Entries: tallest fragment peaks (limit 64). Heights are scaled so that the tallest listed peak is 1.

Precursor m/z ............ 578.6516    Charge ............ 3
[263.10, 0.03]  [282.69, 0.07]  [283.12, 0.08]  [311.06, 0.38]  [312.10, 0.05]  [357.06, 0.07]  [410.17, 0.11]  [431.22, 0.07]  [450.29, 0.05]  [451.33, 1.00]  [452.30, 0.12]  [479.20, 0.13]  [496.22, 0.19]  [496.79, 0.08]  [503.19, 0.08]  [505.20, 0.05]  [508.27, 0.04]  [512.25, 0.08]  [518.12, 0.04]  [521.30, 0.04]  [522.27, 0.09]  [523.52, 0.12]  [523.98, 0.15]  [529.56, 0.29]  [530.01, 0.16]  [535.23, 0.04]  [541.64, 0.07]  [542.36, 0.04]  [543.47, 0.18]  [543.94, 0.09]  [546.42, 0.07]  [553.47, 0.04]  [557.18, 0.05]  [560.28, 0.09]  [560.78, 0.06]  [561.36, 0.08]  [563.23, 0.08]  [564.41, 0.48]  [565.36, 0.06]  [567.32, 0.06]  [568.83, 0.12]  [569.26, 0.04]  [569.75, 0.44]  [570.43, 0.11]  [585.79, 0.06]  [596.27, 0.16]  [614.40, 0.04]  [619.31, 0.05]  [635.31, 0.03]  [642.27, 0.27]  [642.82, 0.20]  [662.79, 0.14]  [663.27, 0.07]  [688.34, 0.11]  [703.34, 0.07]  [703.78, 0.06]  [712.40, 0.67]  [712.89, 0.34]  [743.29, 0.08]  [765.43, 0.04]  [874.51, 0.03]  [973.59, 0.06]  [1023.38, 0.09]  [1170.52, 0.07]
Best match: FYVSVFPNSEIK(+304.21) - high
Formula: C77[13C]7H125N15[15N]2O22 | Precursor error: -1.8 ppm | Matched intensity: 58% | Measured neutral mass: 1732.933 Da | Order taken from the database: F1-Y2, P7-S9
Peaks accounted for:
[263.10, 0.03](?)  [282.69, 0.07](y2^2+)  [283.12, 0.08](a2)  [311.06, 0.38](b2)  [312.10, 0.05](?)  [357.06, 0.07](?)  [410.17, 0.11](b3)  [431.22, 0.07](?)  [450.29, 0.05](?)  [451.33, 1.00](y1)  [452.30, 0.12](y1 M+1)  [479.20, 0.13](b4-H2O)  [496.22, 0.19](y6^2+)  [496.79, 0.08](?)  [503.19, 0.08](?)  [505.20, 0.05](?)  [508.27, 0.04](?)  [512.25, 0.08](b9-H2O^2+)  [518.12, 0.04](?)  [521.30, 0.04](b9^2+)  [522.27, 0.09](?)  [523.52, 0.12](?)  [523.98, 0.15](?)  [529.56, 0.29](?)  [530.01, 0.16](?)  [535.23, 0.04](?)  [541.64, 0.07](?)  [542.36, 0.04](?)  [543.47, 0.18](?)  [543.94, 0.09](?)  [546.42, 0.07](y2-H2O)  [553.47, 0.04](?)  [557.18, 0.05](?)  [560.28, 0.09](?)  [560.78, 0.06](y7-H2O^2+)  [561.36, 0.08](?)  [563.23, 0.08](?)  [564.41, 0.48](y2)  [565.36, 0.06](y2 M+1)  [567.32, 0.06](?)  [568.83, 0.12](?)  [569.26, 0.04](?)  [569.75, 0.44](y7^2+)  [570.43, 0.11](?)  [585.79, 0.06](b10^2+)  [596.27, 0.16](b5)  [614.40, 0.04](?)  [619.31, 0.05](y8^2+)  [635.31, 0.03](?)  [642.27, 0.27](b11^2+)  [642.82, 0.20](?)  [662.79, 0.14](y9^2+)  [663.27, 0.07](?)  [688.34, 0.11](?)  [703.34, 0.07](y10-H2O^2+)  [703.78, 0.06](?)  [712.40, 0.67](y10^2+)  [712.89, 0.34](?)  [743.29, 0.08](b6)  [765.43, 0.04](?)  [874.51, 0.03](?)  [973.59, 0.06](?)  [1023.38, 0.09](?)  [1170.52, 0.07](b10)

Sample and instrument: Species sampled: Streptomyces formicae. Sample conditions: material: whole-cell biomass; medium: SFM agar; time: 5 days growth. Protein digestion was performed with trypsin. Run on Orbitrap Eclipse, fragmented with CID. Fragment tolerance: 0.5 m/z.